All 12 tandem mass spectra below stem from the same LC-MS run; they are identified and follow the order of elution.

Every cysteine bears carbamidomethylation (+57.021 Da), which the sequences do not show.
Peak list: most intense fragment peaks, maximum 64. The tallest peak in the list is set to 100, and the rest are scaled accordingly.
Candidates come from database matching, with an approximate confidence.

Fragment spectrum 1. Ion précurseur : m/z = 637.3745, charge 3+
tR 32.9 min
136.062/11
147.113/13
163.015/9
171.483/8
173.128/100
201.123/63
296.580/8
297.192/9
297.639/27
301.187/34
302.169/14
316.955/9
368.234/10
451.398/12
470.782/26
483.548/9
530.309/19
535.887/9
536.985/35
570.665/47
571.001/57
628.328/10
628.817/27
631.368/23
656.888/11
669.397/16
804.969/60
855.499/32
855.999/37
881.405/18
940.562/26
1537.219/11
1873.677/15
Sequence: TVTPAKAVTTPGKKGATPGK
ID confidence: fairly high
Protein match: Nucleolin (NCL, P19338); Taxon: Homo sapiens; Neutral mass: 1909.102 Da
Labelled peaks: 147.113 is y1; 301.187 is y3; 940.562 is y10; 470.782 is y10++; 656.888 is y14++; 804.969 is y17++; 536.985 is y17+++; 855.499 is y18++; 570.665 is y18+++; 201.123 is b2; 302.169 is b3; 669.397 is b7; 173.128 is a2; 631.368 is prec-H2O+++; 297.192 is internal-PAK; 571.001 is y18+++ isotope; 855.999 is y18++ isotope

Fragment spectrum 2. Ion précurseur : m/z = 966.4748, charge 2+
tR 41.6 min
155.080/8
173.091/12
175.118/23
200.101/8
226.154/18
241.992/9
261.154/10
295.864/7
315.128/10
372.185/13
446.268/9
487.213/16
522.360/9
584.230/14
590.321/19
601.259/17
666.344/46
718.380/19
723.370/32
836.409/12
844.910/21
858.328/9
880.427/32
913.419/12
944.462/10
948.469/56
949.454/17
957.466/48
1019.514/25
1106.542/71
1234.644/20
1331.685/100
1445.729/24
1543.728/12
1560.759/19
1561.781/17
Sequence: ATAQDNPKSATEQSGTGIR
ID confidence: high
Neutral mass: 1930.935 Da
Labelled peaks: 175.118 is y1; 446.268 is y4; 590.321 is y6; 718.380 is y7; 948.469 is y9; 1019.514 is y10; 1106.542 is y11; 1234.644 is y12; 1331.685 is y13; 666.344 is y13++; 1445.729 is y14; 723.370 is y14++; 1560.759 is y15; 844.910 is y16++; 880.427 is y17++; 173.091 is b2; 372.185 is b4; 487.213 is b5; 601.259 is b6; 913.419 is b9; 1543.728 is y15-NH3; 836.409 is y16-NH3++; 155.080 is b2-H2O; 584.230 is b6-NH3; 957.466 is prec-H2O++; 200.101 is internal-AQ; 226.154 is internal-PK; 315.128 is internal-AQD

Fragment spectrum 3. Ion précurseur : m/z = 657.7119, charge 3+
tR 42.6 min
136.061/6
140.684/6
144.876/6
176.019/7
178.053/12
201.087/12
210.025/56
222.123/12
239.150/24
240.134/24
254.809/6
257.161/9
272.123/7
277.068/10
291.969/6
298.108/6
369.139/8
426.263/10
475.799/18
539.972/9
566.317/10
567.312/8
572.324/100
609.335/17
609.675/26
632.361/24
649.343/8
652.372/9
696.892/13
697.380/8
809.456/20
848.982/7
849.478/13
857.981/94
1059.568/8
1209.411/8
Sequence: KQPPKEPSEVPTPKRPR
ID confidence: fairly high
Neutral mass: 1970.114 Da
Labelled peaks: 426.263 is y7++; 475.799 is y8++; 632.361 is y11++; 696.892 is y12++; 809.456 is y14++; 539.972 is y14+++; 857.981 is y15++; 572.324 is y15+++; 257.161 is b2; 609.335 is b11++; 848.982 is y15-H2O++; 849.478 is y15-NH3++; 239.150 is b2-H2O; 240.134 is b2-NH3

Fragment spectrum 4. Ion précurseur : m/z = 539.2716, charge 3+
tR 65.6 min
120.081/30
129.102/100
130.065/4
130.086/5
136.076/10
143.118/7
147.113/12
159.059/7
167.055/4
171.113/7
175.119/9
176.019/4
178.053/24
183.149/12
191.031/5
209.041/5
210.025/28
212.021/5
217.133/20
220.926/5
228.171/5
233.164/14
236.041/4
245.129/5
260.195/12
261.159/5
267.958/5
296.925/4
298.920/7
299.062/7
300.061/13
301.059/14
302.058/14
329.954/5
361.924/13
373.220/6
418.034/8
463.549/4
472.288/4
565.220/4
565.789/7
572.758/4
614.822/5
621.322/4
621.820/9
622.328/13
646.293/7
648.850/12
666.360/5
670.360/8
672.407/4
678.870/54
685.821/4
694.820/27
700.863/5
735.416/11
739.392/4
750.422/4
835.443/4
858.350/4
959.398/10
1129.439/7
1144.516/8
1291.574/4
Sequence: KVPFGKTYCCDLK
ID confidence: high
Protein match: Mitochondrial carrier homolog 2 (MTCH2, Q9Y6C9); Taxon: Homo sapiens; Neutral mass: 1614.793 Da
Labelled peaks: 147.113 is y1; 260.195 is y2; 858.350 is y6; 959.398 is y7; 1144.516 is y9; 572.758 is y9++; 1291.574 is y10; 646.293 is y10++; 694.820 is y11++; 463.549 is y11+++; 228.171 is b2; 472.288 is b4; 129.102 is y1-H2O; 130.086 is y1-NH3; 685.821 is y11-H2O++; 120.081 is immonium F; 136.076 is immonium Y

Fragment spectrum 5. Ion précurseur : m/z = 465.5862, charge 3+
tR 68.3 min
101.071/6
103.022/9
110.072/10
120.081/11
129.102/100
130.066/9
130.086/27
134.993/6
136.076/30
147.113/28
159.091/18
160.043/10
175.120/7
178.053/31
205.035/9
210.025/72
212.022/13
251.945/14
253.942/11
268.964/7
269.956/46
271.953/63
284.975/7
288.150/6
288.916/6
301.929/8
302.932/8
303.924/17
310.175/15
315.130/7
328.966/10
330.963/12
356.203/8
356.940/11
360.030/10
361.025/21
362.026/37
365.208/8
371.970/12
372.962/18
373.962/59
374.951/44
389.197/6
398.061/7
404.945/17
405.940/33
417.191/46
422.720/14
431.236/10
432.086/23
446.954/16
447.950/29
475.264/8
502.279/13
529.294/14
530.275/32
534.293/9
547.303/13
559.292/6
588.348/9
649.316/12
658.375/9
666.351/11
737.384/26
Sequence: RMELKADQLYK
ID confidence: high
Neutral mass: 1393.737 Da
Labelled peaks: 147.113 is y1; 310.175 is y2; 666.351 is y5; 737.384 is y6; 288.150 is b2; 417.191 is b3; 530.275 is b4; 658.375 is b5; 365.208 is b6++; 422.720 is b7++; 129.102 is y1-H2O; 130.086 is y1-NH3; 534.293 is y4-NH3; 649.316 is y5-NH3; 356.203 is b6-H2O++; 389.197 is a3; 502.279 is a4; 315.130 is internal-ADQ; 101.071 is immonium Q; 136.076 is immonium Y

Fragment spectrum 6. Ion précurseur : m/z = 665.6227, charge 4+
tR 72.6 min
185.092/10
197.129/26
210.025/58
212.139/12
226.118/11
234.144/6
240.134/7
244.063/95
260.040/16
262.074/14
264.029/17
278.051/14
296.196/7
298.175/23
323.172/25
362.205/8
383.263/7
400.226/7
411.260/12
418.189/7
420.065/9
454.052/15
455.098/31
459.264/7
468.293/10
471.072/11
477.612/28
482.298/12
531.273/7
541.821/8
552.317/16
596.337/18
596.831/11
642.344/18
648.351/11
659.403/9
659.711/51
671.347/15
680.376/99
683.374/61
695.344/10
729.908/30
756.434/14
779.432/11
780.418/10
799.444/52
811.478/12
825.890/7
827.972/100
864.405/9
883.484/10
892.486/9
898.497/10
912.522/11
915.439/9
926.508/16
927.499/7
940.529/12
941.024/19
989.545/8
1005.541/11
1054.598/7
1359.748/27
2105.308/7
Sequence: SPLLAGGSPPQPVVPAHKDKSGAPPVR
ID confidence: high
Neutral mass: 2658.462 Da
Labelled peaks: 468.293 is y4; 811.478 is y8; 926.508 is y9; 1054.598 is y10; 1359.748 is y13; 680.376 is y13++; 729.908 is y14++; 827.972 is y16++; 552.317 is y16+++; 940.529 is y18++; 185.092 is b2; 298.175 is b3; 411.260 is b4; 482.298 is b5; 596.337 is b7; 683.374 is b8; 780.418 is b9; 1005.541 is b11; 659.711 is b20+++; 883.484 is y17-NH3++; 383.263 is a4; 197.129 is internal-PV; 226.118 is internal-PQ; 296.196 is internal-PVV; 323.172 is internal-PPQ; 941.024 is y18++ isotope

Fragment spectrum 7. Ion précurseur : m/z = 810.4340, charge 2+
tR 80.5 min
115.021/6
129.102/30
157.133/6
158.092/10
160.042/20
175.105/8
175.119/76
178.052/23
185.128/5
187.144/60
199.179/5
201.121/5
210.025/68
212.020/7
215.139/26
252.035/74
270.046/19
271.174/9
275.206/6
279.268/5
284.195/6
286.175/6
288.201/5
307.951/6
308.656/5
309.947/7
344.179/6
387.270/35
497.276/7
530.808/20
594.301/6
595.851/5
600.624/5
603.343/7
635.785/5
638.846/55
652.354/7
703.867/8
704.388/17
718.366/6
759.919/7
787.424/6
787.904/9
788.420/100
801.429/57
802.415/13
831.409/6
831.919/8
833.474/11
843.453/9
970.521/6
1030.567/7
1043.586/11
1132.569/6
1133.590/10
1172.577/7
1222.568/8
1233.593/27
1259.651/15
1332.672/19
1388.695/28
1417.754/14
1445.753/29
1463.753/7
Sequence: TIESETVRTSEVLR
ID confidence: high
Protein match: Mitochondrial import inner membrane translocase subunit TIM44 (TIMM44, O43615); Taxon: Homo sapiens; Neutral mass: 1618.853 Da
Labelled peaks: 175.119 is y1; 288.201 is y2; 387.270 is y3; 603.343 is y5; 704.388 is y6; 530.808 is y9++; 638.846 is y11++; 759.919 is y13++; 215.139 is b2; 344.179 is b3; 1233.593 is b11; 1332.672 is b12; 1445.753 is b13; 158.092 is y1-NH3; 271.174 is y2-NH3; 843.453 is y7-NH3; 1043.586 is y9-NH3; 1259.651 is y11-NH3; 1388.695 is y12-NH3; 187.144 is a2; 1417.754 is a13; 801.429 is prec-H2O++; 201.121 is internal-TV

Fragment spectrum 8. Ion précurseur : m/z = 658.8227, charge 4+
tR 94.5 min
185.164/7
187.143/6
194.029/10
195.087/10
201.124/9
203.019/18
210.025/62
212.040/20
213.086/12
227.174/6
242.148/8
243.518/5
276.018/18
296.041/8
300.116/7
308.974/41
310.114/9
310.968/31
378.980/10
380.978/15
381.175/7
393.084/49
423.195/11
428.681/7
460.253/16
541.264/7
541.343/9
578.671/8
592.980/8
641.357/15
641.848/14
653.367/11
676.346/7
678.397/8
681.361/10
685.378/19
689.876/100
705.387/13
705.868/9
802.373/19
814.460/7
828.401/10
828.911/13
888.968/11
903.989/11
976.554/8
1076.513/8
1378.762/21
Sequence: GHDLMSNTPDSVPPEELKPYHIR
ID confidence: fairly high
Protein match: Aspartate--tRNA ligase, mitochondrial (DARS2, Q6PI48); Taxon: Homo sapiens; Neutral mass: 2631.262 Da
Labelled peaks: 685.378 is y5; 641.357 is y10++; 689.876 is y11++; 460.253 is y11+++; 888.968 is y15++; 592.980 is y15+++; 195.087 is b2; 310.114 is b3; 423.195 is b4; 428.681 is b8++; 681.361 is y11-NH3++; 300.116 is internal-PDS

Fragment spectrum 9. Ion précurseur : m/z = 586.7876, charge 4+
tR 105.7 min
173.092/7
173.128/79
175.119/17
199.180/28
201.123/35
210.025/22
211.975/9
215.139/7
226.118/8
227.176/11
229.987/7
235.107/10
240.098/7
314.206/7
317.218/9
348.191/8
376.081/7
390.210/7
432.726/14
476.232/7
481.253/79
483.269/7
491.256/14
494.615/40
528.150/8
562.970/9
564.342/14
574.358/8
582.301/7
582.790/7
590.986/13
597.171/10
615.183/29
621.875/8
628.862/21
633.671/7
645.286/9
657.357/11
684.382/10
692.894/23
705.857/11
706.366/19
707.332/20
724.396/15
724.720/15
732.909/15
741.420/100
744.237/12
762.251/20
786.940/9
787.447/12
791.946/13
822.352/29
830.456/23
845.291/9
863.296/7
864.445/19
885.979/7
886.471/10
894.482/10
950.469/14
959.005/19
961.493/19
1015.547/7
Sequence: HCDDSFTPQEKLWQQLRR
ID confidence: fairly high
Protein match: Oxygen-dependent coproporphyrinogen-III oxidase, mitochondrial (CPOX, P36551); Taxon: Homo sapiens; Neutral mass: 2343.121 Da
Labelled peaks: 175.119 is y1; 564.342 is y8++; 628.862 is y9++; 692.894 is y10++; 741.420 is y11++; 494.615 is y11+++; 791.946 is y12++; 528.150 is b4; 615.183 is b5; 762.251 is b6; 863.296 is b7; 684.382 is y10-NH3++; 732.909 is y11-NH3++; 597.171 is b5-H2O; 744.237 is b6-H2O; 845.291 is b7-H2O
Another precursor seems to contribute: TAKLQDFKSFLLKDSETSQR (4+, m/z 586.31): 173.092 is b2; 390.210 is y3; 491.256 is y4; 657.357 is b6; 707.332 is y6; 822.352 is y7

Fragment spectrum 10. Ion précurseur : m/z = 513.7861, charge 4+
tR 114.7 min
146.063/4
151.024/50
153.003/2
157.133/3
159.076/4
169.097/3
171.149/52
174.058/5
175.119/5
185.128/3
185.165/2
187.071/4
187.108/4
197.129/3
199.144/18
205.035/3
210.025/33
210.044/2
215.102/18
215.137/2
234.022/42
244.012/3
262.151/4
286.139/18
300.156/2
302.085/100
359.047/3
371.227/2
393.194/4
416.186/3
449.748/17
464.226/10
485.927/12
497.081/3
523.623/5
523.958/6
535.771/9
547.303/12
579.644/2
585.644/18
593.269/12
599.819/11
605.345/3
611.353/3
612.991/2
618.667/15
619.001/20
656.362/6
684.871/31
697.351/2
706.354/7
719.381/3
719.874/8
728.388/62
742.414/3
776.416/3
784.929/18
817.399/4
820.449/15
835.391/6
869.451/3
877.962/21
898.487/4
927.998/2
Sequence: VVVDALSGLKGDLAGRYYR
ID confidence: high
Neutral mass: 2051.115 Da
Labelled peaks: 175.119 is y1; 898.487 is y7; 449.748 is y7++; 535.771 is y9++; 599.819 is y10++; 656.362 is y11++; 684.871 is y12++; 728.388 is y13++; 485.927 is y13+++; 784.929 is y14++; 523.623 is y14+++; 820.449 is y15++; 547.303 is y15+++; 877.962 is y16++; 585.644 is y16+++; 618.667 is y17+++; 199.144 is b2; 719.381 is y13-H2O++; 719.874 is y13-NH3++; 776.416 is y14-NH3++; 869.451 is y16-NH3++; 171.149 is a2; 157.133 is internal-AL-CO; 159.076 is internal-DA-CO; 185.128 is internal-AL; 187.071 is internal-DA; 187.108 is internal-VD-CO; 215.102 is internal-VD; 286.139 is internal-VDA; 300.156 is internal-DAL; 371.227 is internal-LSGL; 523.958 is y14+++ isotope; 619.001 is y17+++ isotope

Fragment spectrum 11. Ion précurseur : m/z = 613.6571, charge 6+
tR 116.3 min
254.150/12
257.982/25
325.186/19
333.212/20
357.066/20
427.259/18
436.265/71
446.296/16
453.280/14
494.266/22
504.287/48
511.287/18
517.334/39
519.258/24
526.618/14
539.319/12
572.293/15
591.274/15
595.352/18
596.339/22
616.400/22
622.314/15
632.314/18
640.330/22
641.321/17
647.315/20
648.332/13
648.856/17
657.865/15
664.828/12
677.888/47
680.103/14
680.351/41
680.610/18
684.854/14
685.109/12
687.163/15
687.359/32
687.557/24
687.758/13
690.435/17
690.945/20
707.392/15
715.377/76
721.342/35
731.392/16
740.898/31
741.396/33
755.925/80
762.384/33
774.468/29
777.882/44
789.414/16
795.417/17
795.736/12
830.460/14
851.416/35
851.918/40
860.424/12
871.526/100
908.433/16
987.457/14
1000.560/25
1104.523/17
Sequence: LNPVGAKFDPYEHEALFHTPVEGKEPGTVALVSK
ID confidence: fairly high
Protein match: GrpE protein homolog 1, mitochondrial (GRPEL1, Q9HAV7); Taxon: Homo sapiens; Neutral mass: 3675.899 Da
Labelled peaks: 333.212 is y3; 446.296 is y4; 517.334 is y5; 616.400 is y6; 774.468 is y8; 871.526 is y9; 436.265 is y9++; 1000.560 is y10; 657.865 is y13++; 707.392 is y14++; 755.925 is y15++; 504.287 is y15+++; 325.186 is b3; 427.259 is y9-H2O++; 648.856 is y13-H2O++; 254.150 is internal-PVG; 453.280 is internal-PVGAK; 511.287 is internal-PVEGK; 539.319 is internal-PGTVAL; 640.330 is internal-PVEGKE

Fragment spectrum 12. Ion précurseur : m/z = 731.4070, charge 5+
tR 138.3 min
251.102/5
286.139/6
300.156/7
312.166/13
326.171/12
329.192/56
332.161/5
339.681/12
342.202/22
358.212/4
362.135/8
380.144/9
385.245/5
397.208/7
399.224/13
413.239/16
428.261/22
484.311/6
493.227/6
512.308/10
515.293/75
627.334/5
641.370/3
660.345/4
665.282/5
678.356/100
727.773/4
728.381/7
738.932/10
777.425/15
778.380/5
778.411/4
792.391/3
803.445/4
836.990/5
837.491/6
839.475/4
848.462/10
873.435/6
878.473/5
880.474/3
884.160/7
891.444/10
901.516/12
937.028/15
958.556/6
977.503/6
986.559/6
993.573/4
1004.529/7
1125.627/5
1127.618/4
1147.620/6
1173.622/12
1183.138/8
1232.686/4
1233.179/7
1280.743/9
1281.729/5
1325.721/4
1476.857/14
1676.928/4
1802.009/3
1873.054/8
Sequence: LLDAVDTYIPVPARDLEKPFLLPVEAVYSVPGR
ID confidence: high
Protein match: Elongation factor Tu, mitochondrial (TUFM, P49411); Taxon: Homo sapiens; Neutral mass: 3651.999 Da
Labelled peaks: 329.192 is y3; 428.261 is y4; 515.293 is y5; 678.356 is y6; 339.681 is y6++; 777.425 is y7; 848.462 is y8; 977.503 is y9; 1173.622 is y11; 342.202 is b3; 413.239 is b4; 512.308 is b5; 627.334 is b6; 728.381 is b7; 891.444 is b8; 1004.529 is b9; 1127.618 is b20++; 312.166 is y3-NH3; 660.345 is y6-H2O; 873.435 is b8-H2O; 385.245 is a4; 484.311 is a5; 251.102 is internal-YS; 286.139 is internal-DAV; 300.156 is internal-LDA; 326.171 is internal-PVE; 358.212 is internal-PFL; 362.135 is internal-DTY-H2O; 380.144 is internal-DTY; 397.208 is internal-PVEA; 399.224 is internal-LDAV; 493.227 is internal-DTYI

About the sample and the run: The study covers Homo sapiens and Mus musculus. enzyme=trypsin. Measurements were performed with Q Exactive as the instrument.